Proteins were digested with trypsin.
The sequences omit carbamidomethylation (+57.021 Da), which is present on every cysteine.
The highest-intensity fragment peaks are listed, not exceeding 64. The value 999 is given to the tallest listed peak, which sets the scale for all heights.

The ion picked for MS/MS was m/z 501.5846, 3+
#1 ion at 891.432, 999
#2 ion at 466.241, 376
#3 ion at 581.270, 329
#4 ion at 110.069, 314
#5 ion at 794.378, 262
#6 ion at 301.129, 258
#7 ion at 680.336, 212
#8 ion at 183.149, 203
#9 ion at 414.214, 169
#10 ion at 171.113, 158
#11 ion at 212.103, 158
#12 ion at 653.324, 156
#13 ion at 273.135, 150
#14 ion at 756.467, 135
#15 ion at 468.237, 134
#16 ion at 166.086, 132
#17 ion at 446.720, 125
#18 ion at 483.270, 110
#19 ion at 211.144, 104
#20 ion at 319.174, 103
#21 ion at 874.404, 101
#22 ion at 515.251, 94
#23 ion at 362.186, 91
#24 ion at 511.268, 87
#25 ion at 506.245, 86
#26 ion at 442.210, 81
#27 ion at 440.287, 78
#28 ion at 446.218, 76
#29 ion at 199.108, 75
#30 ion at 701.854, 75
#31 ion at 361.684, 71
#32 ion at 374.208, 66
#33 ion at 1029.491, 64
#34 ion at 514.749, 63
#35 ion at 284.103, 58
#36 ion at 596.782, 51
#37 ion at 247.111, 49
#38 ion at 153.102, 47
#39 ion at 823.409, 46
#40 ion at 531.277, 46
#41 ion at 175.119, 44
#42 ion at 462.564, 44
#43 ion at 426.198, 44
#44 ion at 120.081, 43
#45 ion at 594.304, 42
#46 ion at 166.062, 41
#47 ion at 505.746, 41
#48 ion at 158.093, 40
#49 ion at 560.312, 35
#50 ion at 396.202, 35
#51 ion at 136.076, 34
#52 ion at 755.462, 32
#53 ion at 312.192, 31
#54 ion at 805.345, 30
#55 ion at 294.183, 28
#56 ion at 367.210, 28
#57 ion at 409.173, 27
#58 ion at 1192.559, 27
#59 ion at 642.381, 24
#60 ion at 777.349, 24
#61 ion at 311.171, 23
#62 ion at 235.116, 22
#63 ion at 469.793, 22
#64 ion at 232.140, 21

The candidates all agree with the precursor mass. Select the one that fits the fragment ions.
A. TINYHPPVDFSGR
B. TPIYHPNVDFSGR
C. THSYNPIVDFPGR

Choice B (TPIYHPNVDFSGR). Matched b and y ions: 8 for A, 13 for B and 2 for C.

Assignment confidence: 0.99
Identified fragments: 110.069 (imm. H), 120.081 (imm. F), 136.076 (imm. Y), 158.093 (y1-NH3), 171.113 (a2), 175.119 (y1), 183.149 (internal-PI-CO), 199.108 (b2), 211.144 (internal-PI), 212.103 (internal-PN), 232.140 (y2), 273.135 (internal-YH-CO), 294.183 (b3-H2O), 301.129 (internal-YH), 311.171 (internal-PNV), 312.192 (b3), 319.174 (y3), 374.208 (internal-PIY), 414.214 (internal-IYH), 426.198 (internal-PNVD), 446.218 (y8++), 466.241 (y4), 505.746 (y9-H2O++), 511.268 (internal-PIYH), 514.749 (y9++), 581.270 (y5), 594.304 (b5-H2O), 680.336 (y6), 777.349 (y7-NH3), 794.378 (y7), 823.409 (b7), 874.404 (y8-NH3), 891.432 (y8)